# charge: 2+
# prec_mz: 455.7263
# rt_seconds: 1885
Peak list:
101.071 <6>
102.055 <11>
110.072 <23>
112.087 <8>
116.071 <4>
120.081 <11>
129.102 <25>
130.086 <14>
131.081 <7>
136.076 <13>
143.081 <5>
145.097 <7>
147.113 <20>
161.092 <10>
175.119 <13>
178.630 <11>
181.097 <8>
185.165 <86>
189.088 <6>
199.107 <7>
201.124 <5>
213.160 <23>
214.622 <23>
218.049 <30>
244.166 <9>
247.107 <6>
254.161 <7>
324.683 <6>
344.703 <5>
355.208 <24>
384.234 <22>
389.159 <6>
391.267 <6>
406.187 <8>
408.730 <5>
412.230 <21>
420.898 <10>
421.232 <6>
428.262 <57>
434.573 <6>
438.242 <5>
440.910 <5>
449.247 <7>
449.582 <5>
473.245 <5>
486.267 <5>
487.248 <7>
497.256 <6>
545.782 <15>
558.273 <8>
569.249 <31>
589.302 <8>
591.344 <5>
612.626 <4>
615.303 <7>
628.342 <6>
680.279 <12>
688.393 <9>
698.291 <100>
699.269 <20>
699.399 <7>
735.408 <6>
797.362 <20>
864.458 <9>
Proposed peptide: LVEYCQR [very strong, 99%]
Mods: none | Formula: C39H63N11O12S | Mass error: +0.2 ppm | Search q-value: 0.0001 | Protein match: Cytosolic 10-formyltetrahydrofolate dehydrogenase (Aldh1l1, Q8R0Y6) | Residues: 758-764 | Observed mass: 909.438 Da | Stretches of unproven order: C5-Q6
Peak assignments: imm(Q) (101.071), imm(E) (102.055), imm(R-17) (112.087), imm(Y) (136.076), y(1) (175.119), a(2) (185.165), b(2) (213.160), y(3)-17 (389.159), y(3) (406.187), y(4) (569.249), y(5)-18 (680.279), y(5) (698.291), y(6) (797.362)

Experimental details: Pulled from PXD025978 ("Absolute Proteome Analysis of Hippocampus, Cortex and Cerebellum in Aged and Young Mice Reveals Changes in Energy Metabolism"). Origin (species): Mus musculus. Sample conditions: strain: C57BL/10J; extract: SDS lysate, MED FASP LysC and trypsin digest. The enzyme used for digestion was trypsin. Recorded with HCD fragmentation (instrument: Q Exactive HF).